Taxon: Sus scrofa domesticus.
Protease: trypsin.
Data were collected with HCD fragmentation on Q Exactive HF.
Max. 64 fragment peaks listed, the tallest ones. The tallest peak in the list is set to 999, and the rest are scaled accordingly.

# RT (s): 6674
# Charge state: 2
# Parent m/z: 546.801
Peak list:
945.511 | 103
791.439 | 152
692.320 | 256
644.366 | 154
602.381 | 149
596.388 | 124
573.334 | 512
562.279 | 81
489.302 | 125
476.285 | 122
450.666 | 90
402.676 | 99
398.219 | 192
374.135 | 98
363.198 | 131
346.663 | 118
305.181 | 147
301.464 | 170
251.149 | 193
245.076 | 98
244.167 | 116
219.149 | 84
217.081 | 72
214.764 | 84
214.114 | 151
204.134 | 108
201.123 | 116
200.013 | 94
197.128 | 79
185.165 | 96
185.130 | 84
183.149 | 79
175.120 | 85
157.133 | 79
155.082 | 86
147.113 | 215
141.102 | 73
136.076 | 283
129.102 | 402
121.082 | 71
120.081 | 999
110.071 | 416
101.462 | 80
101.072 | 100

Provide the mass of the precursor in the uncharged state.
In daltons, 1091.587, from (m/z − 1.00728) × 2.

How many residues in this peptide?
It has 10 residues.

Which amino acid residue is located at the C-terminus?
Lysine (K)

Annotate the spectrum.
147.113 y1 +K
204.134 y2 +G
305.181 y3 +T
489.302 y5 +AI
602.381 y6 +L
245.076 b2 +ED
129.102 y1-H2O
374.135 b3-H2O
217.081 a2
120.081 imm F

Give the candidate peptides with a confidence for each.
EDFVLAITGK
P(correct): 99%
Alternatives: n/a